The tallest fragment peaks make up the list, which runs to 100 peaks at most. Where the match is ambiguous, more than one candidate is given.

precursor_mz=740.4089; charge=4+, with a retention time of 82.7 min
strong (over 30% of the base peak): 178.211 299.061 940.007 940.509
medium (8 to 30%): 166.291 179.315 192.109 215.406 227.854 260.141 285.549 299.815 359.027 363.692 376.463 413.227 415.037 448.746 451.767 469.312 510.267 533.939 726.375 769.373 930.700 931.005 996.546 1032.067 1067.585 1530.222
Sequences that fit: {"QLAAAAEAVAALPETIQEAVQEVVSPPKK": "low"}
Assigned peaks:
y4 469.312
y17^2 940.007
y18^2 996.546
y19^2 1032.067
y20^2 1067.585
b8 726.375
y17-H2O^2 931.005
y17^2 isotope 940.509

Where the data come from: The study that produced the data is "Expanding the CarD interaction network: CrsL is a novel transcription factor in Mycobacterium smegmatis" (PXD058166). The sample was taken from Mycolicibacterium smegmatis. The sample was digested using trypsin. Which instrument and fragmentation? Orbitrap Fusion Lumos and HCD.